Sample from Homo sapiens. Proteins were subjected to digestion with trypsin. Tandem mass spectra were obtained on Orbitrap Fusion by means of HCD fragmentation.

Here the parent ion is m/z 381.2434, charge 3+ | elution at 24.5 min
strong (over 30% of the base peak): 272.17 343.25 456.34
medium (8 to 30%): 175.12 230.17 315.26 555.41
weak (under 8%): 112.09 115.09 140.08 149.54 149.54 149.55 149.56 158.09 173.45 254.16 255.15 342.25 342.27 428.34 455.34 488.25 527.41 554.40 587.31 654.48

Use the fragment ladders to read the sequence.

Since the precursor at m/z 381.2434 has charge 3+, its neutral mass is 1140.708 Da.

For the y series, read from the C-terminus and start from water plus a proton (19.018):
y1 175.12: +156.10 = R
y2 272.17: +97.05 = P
y4 488.25: +216.08 = maybe D + T, or E + S; order not shown
y5 587.31: +99.06 = V
Gap from the last y ion to MH+: 554.41 = unidentified residues

b-ion ladder, read starting at the N-terminus, from a single proton (1.007):
b1 343.25: +342.24 = L/I with the terminal +229.16
b2 456.34: +113.09 = L/I
b3 555.41: +99.07 = V
b4 654.48: +99.07 = V

Combined: [TMT6plex]-LLVV{216.08}PR. These steps give only the mass of each gap. L = Leu or Ile.

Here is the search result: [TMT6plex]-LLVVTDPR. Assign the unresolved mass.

Gap 216.08 -> TD (216.075)
Whole peptide: calculated 1140.707 Da, measured 1140.708.

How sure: 99%
Annotated peaks: 175.12 y1, 272.17 y2, 488.25 y4, 587.31 y5, 343.25 b1, 456.34 b2, 555.41 b3, 654.48 b4, 158.09 y1-NH3, 254.16 y2-H2O, 255.15 y2-NH3, 315.26 a1, 428.34 a2, 527.41 a3, 112.09 imm. R-NH3, 230.17 tag ion